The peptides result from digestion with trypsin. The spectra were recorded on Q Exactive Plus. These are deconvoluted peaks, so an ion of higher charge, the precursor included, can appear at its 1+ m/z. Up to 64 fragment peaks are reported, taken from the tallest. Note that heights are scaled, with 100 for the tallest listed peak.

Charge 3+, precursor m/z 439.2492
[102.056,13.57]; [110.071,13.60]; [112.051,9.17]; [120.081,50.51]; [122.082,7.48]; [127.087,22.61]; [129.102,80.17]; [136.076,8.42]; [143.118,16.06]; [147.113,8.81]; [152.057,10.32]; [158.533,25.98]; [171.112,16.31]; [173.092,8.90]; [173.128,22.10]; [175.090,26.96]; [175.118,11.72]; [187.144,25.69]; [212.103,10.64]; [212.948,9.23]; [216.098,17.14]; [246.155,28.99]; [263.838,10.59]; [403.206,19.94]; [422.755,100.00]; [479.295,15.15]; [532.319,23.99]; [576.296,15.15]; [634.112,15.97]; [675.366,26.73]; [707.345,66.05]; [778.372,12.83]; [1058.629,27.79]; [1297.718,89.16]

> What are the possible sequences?
QETIAQLKQTR (near certain)

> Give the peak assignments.
102.056 -> immonium E, 175.118 -> y1, 422.755 -> y7++, 479.295 -> y8++, 532.319 -> y4, 1058.629 -> y9

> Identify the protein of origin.
Murein hydrolase activator EnvC (envC, P37690), residues 160 to 170.